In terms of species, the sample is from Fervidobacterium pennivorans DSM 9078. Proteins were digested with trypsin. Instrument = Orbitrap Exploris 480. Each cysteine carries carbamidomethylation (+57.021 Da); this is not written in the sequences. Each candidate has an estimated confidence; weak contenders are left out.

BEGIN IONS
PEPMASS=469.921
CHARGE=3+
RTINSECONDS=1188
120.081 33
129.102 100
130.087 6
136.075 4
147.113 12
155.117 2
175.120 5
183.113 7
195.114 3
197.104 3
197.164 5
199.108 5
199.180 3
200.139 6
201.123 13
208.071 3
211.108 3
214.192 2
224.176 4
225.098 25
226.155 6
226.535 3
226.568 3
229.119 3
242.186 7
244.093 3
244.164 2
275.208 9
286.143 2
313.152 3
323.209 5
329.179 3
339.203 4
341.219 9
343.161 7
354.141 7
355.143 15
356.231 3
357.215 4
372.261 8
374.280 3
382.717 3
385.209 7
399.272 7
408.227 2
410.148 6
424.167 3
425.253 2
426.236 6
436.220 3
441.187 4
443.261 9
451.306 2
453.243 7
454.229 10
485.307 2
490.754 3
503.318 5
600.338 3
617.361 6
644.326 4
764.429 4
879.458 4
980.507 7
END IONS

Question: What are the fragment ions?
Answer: y1 +K (147.11), y2 +K (275.21), y3 +V (374.28), y4 +E (503.32), y5 +N (617.36), y6 +F (764.43), y6++ (382.72), y7 +D (879.46), y8 +T (980.51), y8++ (490.75), b2 +AK (200.14), b3 +E (329.18), b6 +VTD (644.33), y1-H2O (129.10), y1-NH3 (130.09), y4-H2O (485.31), y5-NH3 (600.34), b2-NH3 (183.11), int(KEV-H2O) (339.20), int(NEV) (343.16), int(KEV) (357.22), immonium F (120.08)

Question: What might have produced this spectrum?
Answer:
- AKEVTDFNEVKK | firm

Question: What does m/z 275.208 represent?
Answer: The annotation at m/z 275.208 is y2, which stands for the last 2 residues (KK), charge 1+.